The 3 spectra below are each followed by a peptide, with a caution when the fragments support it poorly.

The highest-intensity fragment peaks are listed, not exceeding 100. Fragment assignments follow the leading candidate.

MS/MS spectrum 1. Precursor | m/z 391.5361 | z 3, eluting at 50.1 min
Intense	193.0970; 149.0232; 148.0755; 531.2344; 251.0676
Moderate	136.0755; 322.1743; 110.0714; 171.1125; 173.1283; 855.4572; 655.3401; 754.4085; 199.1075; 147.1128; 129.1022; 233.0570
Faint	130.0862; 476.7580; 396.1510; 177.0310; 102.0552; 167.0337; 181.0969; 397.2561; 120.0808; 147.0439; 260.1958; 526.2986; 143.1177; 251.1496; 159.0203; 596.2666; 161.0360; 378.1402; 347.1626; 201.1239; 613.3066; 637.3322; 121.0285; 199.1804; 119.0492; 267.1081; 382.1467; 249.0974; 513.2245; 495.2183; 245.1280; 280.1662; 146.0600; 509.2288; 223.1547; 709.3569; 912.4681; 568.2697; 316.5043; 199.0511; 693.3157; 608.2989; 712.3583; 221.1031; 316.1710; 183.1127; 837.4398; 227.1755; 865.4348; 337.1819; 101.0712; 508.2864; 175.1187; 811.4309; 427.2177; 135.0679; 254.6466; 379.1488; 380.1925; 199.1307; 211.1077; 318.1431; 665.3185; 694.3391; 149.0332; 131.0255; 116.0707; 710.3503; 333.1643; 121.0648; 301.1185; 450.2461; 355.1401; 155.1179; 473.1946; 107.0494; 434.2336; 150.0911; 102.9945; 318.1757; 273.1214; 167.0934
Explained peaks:
147.1128,y1 +K
260.1958,y2 +L
397.2561,y3 +H
199.1307,y3^2+
526.2986,y4 +E
655.3401,y5 +E
754.4085,y6 +V
855.4572,y7 +T
476.7580,y8^2+ +P
318.1757,y8^3+
318.1431,b2 +(+57.02)-YP
129.1022,y1-18
130.0862,y1-17
508.2864,y4-18
254.6466,y4-18^2+
637.3322,y5-18
837.4398,y7-18
193.0970,a1
378.1402,int EEH-18
380.1925,int EHL
396.1510,int EEH
427.2177,int PTVE
495.2183,int VEEH
693.3157,int PTVEEH
102.0552,immonium E
110.0714,immonium H
136.0755,immonium Y
Best hit: (+57.02)-YPTVEEHLK (0.80)
Neutral mass: 1171.586 Da

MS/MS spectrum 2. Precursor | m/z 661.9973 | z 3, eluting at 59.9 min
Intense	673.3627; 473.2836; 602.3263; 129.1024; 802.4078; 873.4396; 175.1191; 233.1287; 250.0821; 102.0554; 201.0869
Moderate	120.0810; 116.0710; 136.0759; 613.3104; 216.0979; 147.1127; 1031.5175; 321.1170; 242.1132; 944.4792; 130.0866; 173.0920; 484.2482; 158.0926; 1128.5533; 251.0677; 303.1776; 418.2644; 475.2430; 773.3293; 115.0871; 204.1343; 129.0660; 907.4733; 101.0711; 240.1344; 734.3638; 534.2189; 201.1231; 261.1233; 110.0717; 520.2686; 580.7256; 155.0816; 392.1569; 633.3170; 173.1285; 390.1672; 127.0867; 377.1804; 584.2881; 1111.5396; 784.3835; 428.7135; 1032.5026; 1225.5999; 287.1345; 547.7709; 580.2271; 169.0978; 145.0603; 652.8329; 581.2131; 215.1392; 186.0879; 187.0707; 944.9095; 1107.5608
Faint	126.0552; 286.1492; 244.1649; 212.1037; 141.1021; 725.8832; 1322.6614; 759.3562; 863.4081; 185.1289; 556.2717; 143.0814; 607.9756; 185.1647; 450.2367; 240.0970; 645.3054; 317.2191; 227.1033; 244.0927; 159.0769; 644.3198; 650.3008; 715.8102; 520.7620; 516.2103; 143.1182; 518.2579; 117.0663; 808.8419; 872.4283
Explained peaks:
175.1191,y1 +R
303.1776,y2 +Q
473.2836,y4 +GL
602.3263,y5 +E
673.3627,y6 +A
802.4078,y7 +E
873.4396,y8 +A
944.4792,y9 +A
1031.5175,y10 +S
1128.5533,y11 +P
1225.5999,y12 +P
613.3104,y12^2+
1322.6614,y13 +P
725.8832,y14^2+ +K
145.0603,b2 +SG
242.1132,b3 +P
534.2189,b5 +YE
759.3562,b7 +KP
428.7135,b8^2+ +P
520.7620,b10^2+ +PS
1111.5396,b11 +A
556.2717,b11^2+
158.0926,y1-17
286.1492,y2-17
784.3835,y7-18
652.8329,y13-18^2+
516.2103,b5-18
117.0663,a2
115.0871,int AA-28
127.0867,int GP-28
143.0814,int AA
155.0816,int GP
159.0769,int SA
173.0920,int AE-28
187.0707,int EG
201.0869,int AE
233.1287,int PY-28
261.1233,int PY
390.1672,int PYE
450.2367,int PPPSA
518.2579,int PYEK
101.0711,immonium Q
102.0554,immonium E
136.0759,immonium Y
Best hit: SGPYEKPPPSAAEAEGLQR (0.99)
Modified residues: none
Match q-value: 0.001
Protein: Uncharacterized protein (D9Q98_003956, A0A9D4YXY1)
Neutral mass: 1982.970 Da
Residues the ladder does not order: S1-G2, Y4-E5, G16-L17

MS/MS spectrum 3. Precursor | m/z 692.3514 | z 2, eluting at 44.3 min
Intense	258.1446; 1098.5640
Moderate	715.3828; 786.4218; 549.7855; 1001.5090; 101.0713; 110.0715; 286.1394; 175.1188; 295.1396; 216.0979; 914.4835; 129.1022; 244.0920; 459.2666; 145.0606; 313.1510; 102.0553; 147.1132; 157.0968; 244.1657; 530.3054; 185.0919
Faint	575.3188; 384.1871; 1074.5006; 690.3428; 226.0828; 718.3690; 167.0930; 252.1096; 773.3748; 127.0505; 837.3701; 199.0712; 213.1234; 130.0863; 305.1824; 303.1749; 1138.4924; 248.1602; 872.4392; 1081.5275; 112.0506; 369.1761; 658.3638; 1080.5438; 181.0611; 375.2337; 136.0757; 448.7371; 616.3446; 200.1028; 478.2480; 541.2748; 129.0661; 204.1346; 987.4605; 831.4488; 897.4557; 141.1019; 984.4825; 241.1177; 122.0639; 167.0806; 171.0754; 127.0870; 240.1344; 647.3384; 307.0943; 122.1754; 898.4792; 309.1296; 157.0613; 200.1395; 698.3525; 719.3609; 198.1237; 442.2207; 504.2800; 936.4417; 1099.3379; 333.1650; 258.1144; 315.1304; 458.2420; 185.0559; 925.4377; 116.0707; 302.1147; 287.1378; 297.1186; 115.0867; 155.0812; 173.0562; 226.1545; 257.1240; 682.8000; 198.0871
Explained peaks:
175.1188,y1 +R
303.1749,y2 +Q
459.2666,y4 +GV
530.3054,y5 +A
658.3638,y6 +Q
715.3828,y7 +G
786.4218,y8 +A
914.4835,y9 +Q
1001.5090,y10 +S
1098.5640,y11 +P
549.7855,y11^2+
173.0562,b1 +(+57.02)-D
286.1394,b2 +L
925.4377,b9
1081.5275,b11 +GV
698.3525,y7-17
897.4557,y9-17
984.4825,y10-17
1080.5438,y11-18
541.2748,y11-17^2+
837.3701,b8-17
145.0606,a1
258.1446,a2
129.0661,int AG
129.1022,int GV-28
157.0968,int GV
167.0806,int PS-18
185.0919,int PS
198.0871,int SQ-18
200.1028,int QA
216.0979,int SQ
257.1240,int QAG
295.1396,int PSQ-18
313.1510,int PSQ
384.1871,int PSQA
101.0713,immonium Q
Best hit: (+57.02)-DLPSQAGQAGVQR (0.75) / D(+57.02)LPSQAGQAGVQR (0.10)
Protein: Uncharacterized protein (D9Q98_003956, A0A9D4YXY1)
Neutral mass: 1382.688 Da

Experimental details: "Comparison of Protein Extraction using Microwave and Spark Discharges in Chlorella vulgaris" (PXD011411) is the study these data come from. The sample was prepared from Chlorella vulgaris. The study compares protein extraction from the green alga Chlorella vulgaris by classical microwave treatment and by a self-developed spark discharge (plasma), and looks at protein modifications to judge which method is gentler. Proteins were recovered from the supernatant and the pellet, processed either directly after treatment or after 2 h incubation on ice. Conditions of this sample: material: whole cells; treatment: spark discharge; extract: pellet; time: directly processed. Enzyme: trypsin. Run on Q Exactive, fragmented with HCD.